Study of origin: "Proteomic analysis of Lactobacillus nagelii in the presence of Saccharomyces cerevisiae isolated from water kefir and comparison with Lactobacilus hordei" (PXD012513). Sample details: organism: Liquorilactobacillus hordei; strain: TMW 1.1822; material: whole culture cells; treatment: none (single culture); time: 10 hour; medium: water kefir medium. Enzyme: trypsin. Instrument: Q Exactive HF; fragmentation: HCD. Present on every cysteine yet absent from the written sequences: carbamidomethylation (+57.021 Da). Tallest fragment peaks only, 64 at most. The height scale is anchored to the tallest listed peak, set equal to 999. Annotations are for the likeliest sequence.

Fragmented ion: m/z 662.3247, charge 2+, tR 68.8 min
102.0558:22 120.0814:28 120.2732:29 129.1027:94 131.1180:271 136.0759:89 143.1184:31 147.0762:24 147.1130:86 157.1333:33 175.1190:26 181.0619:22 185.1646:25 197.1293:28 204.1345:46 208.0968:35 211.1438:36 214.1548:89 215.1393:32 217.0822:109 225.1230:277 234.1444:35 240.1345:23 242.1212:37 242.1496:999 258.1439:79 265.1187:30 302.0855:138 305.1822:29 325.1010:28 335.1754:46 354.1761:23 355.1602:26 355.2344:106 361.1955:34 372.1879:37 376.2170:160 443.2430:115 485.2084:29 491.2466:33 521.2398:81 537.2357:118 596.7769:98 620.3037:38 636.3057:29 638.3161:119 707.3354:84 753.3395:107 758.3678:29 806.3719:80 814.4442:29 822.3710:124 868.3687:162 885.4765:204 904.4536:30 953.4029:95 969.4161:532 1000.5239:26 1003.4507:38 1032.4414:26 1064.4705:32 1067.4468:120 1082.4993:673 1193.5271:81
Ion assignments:
242.1496 → b2
1082.4993 → y10
969.4161 → y9
225.1230 → b2-NH3
868.3687 → y8
376.2170 → y4
638.3161 → y6
217.0822 → TD internal
753.3395 → y7
355.2344 → b3
596.7769 → y11-H2O++
129.1027 → y1-H2O
214.1548 → a2
147.1130 → y1
1193.5271 → y11-NH3
620.3037 → y6-H2O
234.1444 → y2
491.2466 → y5
215.1393 → IT internal
305.1822 → y3
485.2084 → y9++
120.0814 → Imm-F
197.1293 → IT-H2O internal
Hits:
1) IQITDDFDAASK, 99%
Modifications: none | Intensity explained: 62% | Backbone bonds with an ion: 10 of 11 | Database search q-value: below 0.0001 | From protein: Pyruvate carboxylase (BSQ49_07335, A0A3Q8CDK1) | Residues: 490-501 | Taxon: Liquorilactobacillus hordei | Precursor neutral mass: 1322.635 Da | Residues the ladder does not order: I1-Q2
Probably mixed in: SGINMDAVGEM[Oxidation]GK/2 at m/z 662.79, with y2 204.1345, b3 258.1439, b4 372.1879, y5 537.2357, y6 636.3057, y7 707.3354, y8 822.3710, y9 953.4029, y10 1067.4468